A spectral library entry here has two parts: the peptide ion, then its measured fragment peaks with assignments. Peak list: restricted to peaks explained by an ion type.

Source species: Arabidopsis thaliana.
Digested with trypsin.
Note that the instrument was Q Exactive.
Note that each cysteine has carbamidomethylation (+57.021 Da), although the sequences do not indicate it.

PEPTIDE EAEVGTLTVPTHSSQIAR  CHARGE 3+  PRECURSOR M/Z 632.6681
399.721	5	y7^2+
498.768	26	y9^2+
548.298	9	y10^2+
655.361	6	y12^2+
661.369	9	y6
705.899	3	y13^2+
725.396	7	y14-18^2+
734.402	15	y14^2+
798.429	7	y7
899.469	5	y8
996.527	100	y9
1095.594	7	y10
1196.644	11	y11
Confidence: confident